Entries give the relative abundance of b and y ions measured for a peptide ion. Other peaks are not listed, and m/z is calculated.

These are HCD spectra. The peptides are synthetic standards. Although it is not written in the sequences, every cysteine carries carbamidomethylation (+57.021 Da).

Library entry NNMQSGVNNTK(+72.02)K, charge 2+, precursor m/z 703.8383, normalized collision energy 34
  147.113	79 y1
  229.093	999 b2
  347.229	236 y2
  360.134	320 b3
  448.277	121 y3
  562.320	107 y4
  676.362	321 y5
  775.431	75 y6
  832.452	391 y7
  919.484	755 y8
  1047.543	242 y9
  1178.583	213 y10

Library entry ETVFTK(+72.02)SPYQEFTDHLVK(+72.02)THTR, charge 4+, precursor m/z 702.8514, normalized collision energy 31
  175.119	348 y1
  207.116	22 y3 2+
  231.098	402 b2
  257.640	4 y4 2+
  276.167	95 y2
  330.166	355 b3
  355.205	64 y8 3+
  357.698	26 y5 2+
  389.703	10 b6 2+
  407.233	125 y6 2+
  413.226	178 y3
  463.775	22 y7 2+
  477.234	60 b4
  481.745	4 b8 2+
  514.273	390 y4
  519.267	70 y12 3+
  532.304	130 y8 2+
  563.277	7 b9 2+
  578.282	40 b5
  589.817	33 y9 2+
  616.308	85 y14 3+
  640.341	239 y10 2+
  648.659	212 y15 3+
  677.669	223 y16 3+
  713.875	226 y11 2+
  714.389	553 y5
  744.375	60 y17 3+
  765.362	17 b12 2+
  778.057	35 y18 3+
  778.397	660 y12 2+
  778.398	660 b6
  799.393	25 b19 3+
  813.458	518 y6
  842.426	546 y13 2+
  865.430	22 b7
  873.399	23 b14 2+
  923.958	380 y14 2+
  926.542	256 y7
  972.484	999 y15 2+
  998.470	6 b16 2+
  1016.000	595 y16 2+
  1063.601	107 y8
  1116.058	123 y17 2+
  1166.582	79 y18 2+
  1178.628	116 y9
  1279.675	114 y10
  1289.651	8 y20 2+
  1426.744	44 y11
  1555.786	20 y12
  1683.845	5 y13

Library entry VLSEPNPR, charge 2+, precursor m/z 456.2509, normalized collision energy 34
  175.119	38 y1
  213.160	159 b2
  242.137	42 y4 2+
  272.172	61 y2
  300.192	28 b3
  386.215	10 y3
  483.267	580 y4
  612.310	68 y5
  699.342	999 y6
  812.426	144 y7

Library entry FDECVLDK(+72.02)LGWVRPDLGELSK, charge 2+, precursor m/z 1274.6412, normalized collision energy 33
  147.113	271 y1
  234.145	315 y2
  263.103	452 b2
  347.229	207 y3
  392.145	388 b3
  533.293	148 y5
  646.377	281 y6
  835.467	163 y14 2+
  858.457	257 y8
  949.523	119 y16 2+
  1014.558	340 y9
  1113.626	316 y10
  1299.706	229 y11
  1356.727	999 y12
  1469.811	482 y13
  1669.927	408 y14
  1784.954	245 y15
  1898.038	221 y16

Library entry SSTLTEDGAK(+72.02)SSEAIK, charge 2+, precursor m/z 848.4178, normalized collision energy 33
  147.113	226 y1
  175.071	47 b2
  260.197	78 y2
  276.119	288 b3
  331.234	166 y3
  389.203	76 b4
  460.277	91 y4
  490.251	57 b5
  547.309	209 y5
  575.267	52 b11 2+
  634.341	468 y6
  834.457	381 y7
  905.494	153 y8
  962.515	654 y9
  1077.542	781 y10
  1206.585	613 y11
  1307.633	999 y12
  1420.717	114 y13

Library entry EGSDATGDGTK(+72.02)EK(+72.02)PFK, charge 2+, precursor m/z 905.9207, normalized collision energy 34
  147.113	141 y1
  187.071	376 b2
  274.103	138 b3
  294.181	182 y2
  389.130	78 b4
  391.234	999 y3
  460.167	88 b5
  591.350	381 y4
  720.393	173 y5
  733.263	32 b8
  920.509	171 y6
  1021.556	66 y7
  1078.578	322 y8
  1193.605	166 y9
  1250.626	660 y10
  1351.674	395 y11
  1422.711	98 y12
  1537.738	37 y13